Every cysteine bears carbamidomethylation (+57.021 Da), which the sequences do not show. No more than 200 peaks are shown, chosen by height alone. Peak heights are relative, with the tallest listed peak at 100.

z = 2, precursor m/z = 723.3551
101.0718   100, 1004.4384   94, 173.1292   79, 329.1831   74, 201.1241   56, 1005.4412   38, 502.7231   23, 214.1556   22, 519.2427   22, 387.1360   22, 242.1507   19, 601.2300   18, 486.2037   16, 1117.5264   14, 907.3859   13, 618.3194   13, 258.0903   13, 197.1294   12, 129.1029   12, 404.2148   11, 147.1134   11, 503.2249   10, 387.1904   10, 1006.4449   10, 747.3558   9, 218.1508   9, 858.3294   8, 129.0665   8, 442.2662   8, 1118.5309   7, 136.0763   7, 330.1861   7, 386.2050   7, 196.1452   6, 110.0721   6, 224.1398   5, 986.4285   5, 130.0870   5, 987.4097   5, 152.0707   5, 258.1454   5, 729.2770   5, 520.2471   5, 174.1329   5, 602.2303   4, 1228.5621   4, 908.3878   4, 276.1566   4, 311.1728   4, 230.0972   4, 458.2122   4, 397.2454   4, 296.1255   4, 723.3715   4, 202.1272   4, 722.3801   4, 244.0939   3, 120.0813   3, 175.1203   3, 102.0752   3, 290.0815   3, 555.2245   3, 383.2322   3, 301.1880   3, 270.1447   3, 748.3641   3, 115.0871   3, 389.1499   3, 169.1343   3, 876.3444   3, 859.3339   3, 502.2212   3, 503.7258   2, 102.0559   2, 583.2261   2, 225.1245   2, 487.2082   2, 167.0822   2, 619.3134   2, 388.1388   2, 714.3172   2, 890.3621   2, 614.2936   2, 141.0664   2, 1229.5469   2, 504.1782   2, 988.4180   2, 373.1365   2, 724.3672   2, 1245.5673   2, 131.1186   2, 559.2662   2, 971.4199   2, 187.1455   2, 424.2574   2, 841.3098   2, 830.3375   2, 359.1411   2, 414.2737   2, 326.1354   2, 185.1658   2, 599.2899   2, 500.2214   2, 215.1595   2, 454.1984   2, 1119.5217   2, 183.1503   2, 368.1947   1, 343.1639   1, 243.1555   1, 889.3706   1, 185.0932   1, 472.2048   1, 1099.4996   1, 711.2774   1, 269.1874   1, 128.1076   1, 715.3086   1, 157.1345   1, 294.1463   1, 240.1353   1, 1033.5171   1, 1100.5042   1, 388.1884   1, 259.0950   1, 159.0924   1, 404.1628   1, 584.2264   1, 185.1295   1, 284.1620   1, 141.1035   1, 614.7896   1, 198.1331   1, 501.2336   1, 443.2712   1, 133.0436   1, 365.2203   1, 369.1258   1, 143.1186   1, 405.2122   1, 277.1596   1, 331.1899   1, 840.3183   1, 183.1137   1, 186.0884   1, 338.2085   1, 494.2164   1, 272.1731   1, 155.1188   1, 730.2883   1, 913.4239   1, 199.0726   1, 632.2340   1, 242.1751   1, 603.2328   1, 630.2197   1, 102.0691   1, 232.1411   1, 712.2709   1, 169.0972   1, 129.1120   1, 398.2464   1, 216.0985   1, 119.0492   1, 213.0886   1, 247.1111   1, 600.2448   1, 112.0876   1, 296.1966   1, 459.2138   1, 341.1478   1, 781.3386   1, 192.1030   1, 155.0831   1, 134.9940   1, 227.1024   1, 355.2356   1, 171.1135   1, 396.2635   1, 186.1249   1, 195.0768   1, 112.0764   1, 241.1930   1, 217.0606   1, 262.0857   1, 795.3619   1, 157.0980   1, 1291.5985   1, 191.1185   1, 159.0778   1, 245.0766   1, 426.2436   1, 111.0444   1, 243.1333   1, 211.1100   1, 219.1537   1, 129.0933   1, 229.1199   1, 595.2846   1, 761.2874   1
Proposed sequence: SLQLPCEVDQEK (near certain)
Modifications: only the fixed ones
Calculated mass: 1444.6868 Da
Error: +6.1 ppm
Intensity explained: 78%
Backbone bonds with an ion: 9 of 11
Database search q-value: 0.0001
Precursor neutral mass: 1444.696 Da
Residues the ladder does not order: S1-L2, E7-V8
Fragment annotation: 101.0718 = imm(Q); 102.0559 = imm(E); 102.0752 = imm(Q) iso1; 129.1029 = y1-H2O; 130.0870 = y1-NH3; 133.0436 = imm(C(cam)); 147.1134 = y1; 173.1292 = a2; 174.1329 = a2 iso1; 183.1137 = b2-H2O; 201.1241 = b2; 202.1272 = b2 iso1; 211.1100 = internal EV-H2O; 214.1556 = internal LQ-CO; 215.1595 = internal LQ-CO iso1; 216.0985 = internal DQ-CO; 229.1199 = internal EV; 230.0972 = internal PC-CO; 242.1507 = internal LQ; 243.1555 = internal LQ iso1; 244.0939 = internal DQ; 258.0903 = internal PC; 258.1454 = y2-H2O; 259.0950 = internal PC iso1; 262.0857 = internal CE-CO; 276.1566 = y2; 277.1596 = y2 iso1; 290.0815 = internal CE; 301.1880 = a3; 311.1728 = b3-H2O; 329.1831 = b3; 330.1861 = b3 iso1; 331.1899 = b3 iso2; 343.1639 = internal VDQ; 355.2356 = internal LQL; 369.1258 = internal PCE-H2O; 373.1365 = internal DQE; 386.2050 = y3-H2O; 387.1360 = internal PCE; 387.1904 = y3-NH3; 388.1388 = internal PCE iso1; 389.1499 = internal CEV; 404.2148 = y3; 414.2737 = a4; 424.2574 = b4-H2O; 442.2662 = b4; 443.2712 = b4 iso1; 454.1984 = y7++; 472.2048 = internal EVDQ; 486.2037 = internal PCEV; 487.2082 = internal PCEV iso1; 500.2214 = internal LPCE; 501.2336 = y4-H2O; 502.2212 = y4-NH3; 502.7231 = y8++; 503.2249 = y8++ iso1; 503.7258 = y8++ iso2; 504.1782 = internal CEVD; 519.2427 = y4; 520.2471 = y4 iso1; 559.2662 = y9++; 601.2300 = internal PCEVD; 602.2303 = internal PCEVD iso1; 603.2328 = internal PCEVD iso2; 614.2936 = y10-H2O++; 614.7896 = y10-H2O++ iso1; 747.3558 = y6; 748.3641 = y6 iso1; 889.3706 = y7-H2O; 890.3621 = y7-NH3; 907.3859 = y7; 908.3878 = y7 iso1; 986.4285 = y8-H2O; 987.4097 = y8-NH3; 988.4180 = y8-NH3 iso1; 1004.4384 = y8; 1005.4412 = y8 iso1; 1006.4449 = y8 iso2; 1117.5264 = y9; 1118.5309 = y9 iso1; 1228.5621 = y10-NH3

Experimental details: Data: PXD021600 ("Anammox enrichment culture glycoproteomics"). Species in the dataset: Candidatus Kuenenia stuttgartensis and Candidatus Brocadia sapporoensis. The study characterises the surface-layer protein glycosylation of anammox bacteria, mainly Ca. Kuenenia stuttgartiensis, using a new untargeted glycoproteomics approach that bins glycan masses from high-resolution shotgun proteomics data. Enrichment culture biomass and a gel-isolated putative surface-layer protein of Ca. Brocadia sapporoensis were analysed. Experimental condition: material: enrichment culture biomass. Proteins were cut into peptides with trypsin. Mass spectrometer: Q Exactive. Fragmentation method: HCD.